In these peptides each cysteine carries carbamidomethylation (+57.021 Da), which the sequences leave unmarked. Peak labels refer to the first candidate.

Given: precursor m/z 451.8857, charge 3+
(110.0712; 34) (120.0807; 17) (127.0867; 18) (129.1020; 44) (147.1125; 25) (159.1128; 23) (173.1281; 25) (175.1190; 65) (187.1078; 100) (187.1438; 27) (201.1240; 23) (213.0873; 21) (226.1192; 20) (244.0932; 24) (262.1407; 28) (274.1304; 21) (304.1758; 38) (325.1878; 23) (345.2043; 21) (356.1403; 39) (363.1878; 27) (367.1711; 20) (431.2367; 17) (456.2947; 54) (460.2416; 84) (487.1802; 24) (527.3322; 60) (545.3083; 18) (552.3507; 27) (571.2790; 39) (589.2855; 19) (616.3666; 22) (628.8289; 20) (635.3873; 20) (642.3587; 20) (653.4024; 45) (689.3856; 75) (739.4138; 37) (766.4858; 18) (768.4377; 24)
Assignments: y1+ +R 175.1190; y4+ +PAL 456.2947; y5+ +A 527.3322; y6+ +D 642.3587; y7+ +P 739.4138; b3+ +HAM[Oxidation] 356.1403; b4+ +M 487.1802; b4++ 244.0932; H immonium 110.0712
Proposed sequence: HAM[Oxidation]MQPDAPALR, probability 90%; or HAMM[Oxidation]QPDAPALR, probability 5%
Same sequence; the site is what is uncertain.
Mods: oxidation on M3 | Formula: C56H92N18O17S2 | Mass error: +1.7 ppm | Intensity explained: 27% | Cleavages seen: 7 of 11 | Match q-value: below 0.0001 | Protein match: Probable fatty-acid-CoA ligase FadD5 (Fatty-acid-CoA synthetase) (Fatty-acid-CoA synthase) (fadD5, O07411) | Residues: 35-46 | Taxon: Mycobacterium tuberculosis | Neutral mass: 1352.635 Da | Order not shown by the fragments: H1-M3, P9-L11
Likely co-fragmented peptide: KPQVVTIEPTDK (3+, m/z 452.26): y1+ 147.1125; y2+ 262.1407; y3+ 363.1878; y4+ 460.2416; b5+ 552.3507; y5+ 589.2855; b6+ 653.4024; b7+ 766.4858

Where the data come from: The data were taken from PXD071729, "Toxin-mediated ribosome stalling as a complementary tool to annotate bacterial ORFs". The sample was prepared from Mycobacterium tuberculosis H37Rv. Proteins were cut into peptides with trypsin. Data were collected on Orbitrap Eclipse.